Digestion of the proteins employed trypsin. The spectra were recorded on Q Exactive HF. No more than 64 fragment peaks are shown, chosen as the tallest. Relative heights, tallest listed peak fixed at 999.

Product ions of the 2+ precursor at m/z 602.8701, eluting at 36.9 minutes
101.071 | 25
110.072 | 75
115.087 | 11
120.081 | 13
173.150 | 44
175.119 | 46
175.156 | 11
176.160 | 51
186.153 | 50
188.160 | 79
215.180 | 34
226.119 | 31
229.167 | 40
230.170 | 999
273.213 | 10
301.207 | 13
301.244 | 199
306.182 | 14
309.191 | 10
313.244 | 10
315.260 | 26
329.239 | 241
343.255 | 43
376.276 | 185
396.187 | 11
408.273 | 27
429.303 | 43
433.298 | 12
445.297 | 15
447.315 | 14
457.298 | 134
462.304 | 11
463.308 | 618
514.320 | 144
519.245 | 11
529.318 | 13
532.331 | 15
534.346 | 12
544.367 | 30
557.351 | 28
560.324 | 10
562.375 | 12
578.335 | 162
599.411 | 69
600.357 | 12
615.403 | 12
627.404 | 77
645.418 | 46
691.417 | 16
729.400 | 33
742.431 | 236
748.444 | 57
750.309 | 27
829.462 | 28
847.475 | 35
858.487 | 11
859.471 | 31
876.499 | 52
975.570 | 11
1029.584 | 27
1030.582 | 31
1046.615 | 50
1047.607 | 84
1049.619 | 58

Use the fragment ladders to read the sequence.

The precursor m/z of 602.8701 at charge 2+ translates to a neutral mass of 1203.726 Da.

y ions in order from the C-terminus, measured from water plus a proton (19.018):
y1 376.276: +357.258 = K(+229.16)
y2 463.308: +87.032 = S
y3 578.335: +115.027 = possibly D
y4 691.417: +113.082 = L/I
y5 748.444: +57.027 = G
y6 876.499: +128.055 = Q
End of the y ladder to MH+: 328.23 = V with the terminal +229.16

Take a proton (1.007) as the start and read the b series from the N-terminus:
b1 329.239: +328.232 = V with the terminal +229.16
b2 457.298: +128.059 = Q
b3 514.320: +57.022 = G
b4 627.404: +113.084 = L/I
b5 742.431: +115.027 = possibly D
b6 829.462: +87.031 = S
From: last b ion; to: whole peptide (MH+ - H2O); difference: 357.26 = K(+229.16)

These singly charged ions give only part of the sequence: [TMT6plex]-VQGL[gap 115.027]SK[TMT6plex]. L is written for L/I.

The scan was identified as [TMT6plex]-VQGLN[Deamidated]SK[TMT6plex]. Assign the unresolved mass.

- N[Deamidated]: calculated 115.027, observed 115.027
Peptide mass: 1203.723 Da (calculated).

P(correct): 99%
Labelled peaks:
- Q immonium, 101.071
- intact tag, 230.170
- a1+, 301.244
- b1+, 329.239
- y1+, 376.276
- a2+, 429.303
- y2-H2O+, 445.297
- b2+, 457.298
- y2+, 463.308
- b3+, 514.320
- y3-H2O+, 560.324
- y3+, 578.335
- a4+, 599.411
- b4+, 627.404
- y4+, 691.417
- b5+, 742.431
- y5+, 748.444
- b6+, 829.462
- y6-H2O+, 858.487
- y6-NH3+, 859.471
- y6+, 876.499